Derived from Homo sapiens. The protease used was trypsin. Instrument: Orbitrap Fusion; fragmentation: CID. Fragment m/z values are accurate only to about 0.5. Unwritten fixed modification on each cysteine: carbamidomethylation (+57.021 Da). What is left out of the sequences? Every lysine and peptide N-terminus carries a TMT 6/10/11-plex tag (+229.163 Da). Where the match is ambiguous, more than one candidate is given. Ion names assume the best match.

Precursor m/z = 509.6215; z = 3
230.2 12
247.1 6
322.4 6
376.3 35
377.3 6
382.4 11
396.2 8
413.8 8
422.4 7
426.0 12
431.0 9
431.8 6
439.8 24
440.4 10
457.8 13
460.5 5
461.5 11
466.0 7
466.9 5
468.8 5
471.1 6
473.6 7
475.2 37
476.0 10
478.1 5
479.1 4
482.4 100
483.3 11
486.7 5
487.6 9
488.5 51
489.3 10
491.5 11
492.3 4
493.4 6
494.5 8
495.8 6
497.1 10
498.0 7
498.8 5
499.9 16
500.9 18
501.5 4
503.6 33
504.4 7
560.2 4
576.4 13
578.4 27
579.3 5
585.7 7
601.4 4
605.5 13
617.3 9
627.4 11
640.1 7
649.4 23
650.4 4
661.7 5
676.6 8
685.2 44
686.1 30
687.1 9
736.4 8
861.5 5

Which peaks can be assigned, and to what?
{"y(1) +K": 376.3, "y(3) +AM": 578.4, "y(4) +A": 649.4, "y(5) +S": 736.4, "b(5)^2+": 396.2, "b(6)^2+ +S": 439.8, "b(7)^2+ +A": 475.2, "b(9)^2+ +AM": 576.4, "b(4)-NH3": 627.4, "b(6)-H2O^2+": 431.0, "p-H2O^3+": 503.6, "y(1) isotope": 377.3, "y(3) isotope": 579.3, "y(4) isotope": 650.4}

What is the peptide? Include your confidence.
RSGNFSAAMK [0.99]

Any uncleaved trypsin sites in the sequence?
1 missed: after R1.

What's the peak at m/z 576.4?
m/z 576.4 is due to b(9)^2+, that is, the first 9 residues (RSGNFSAAM), charge 2+.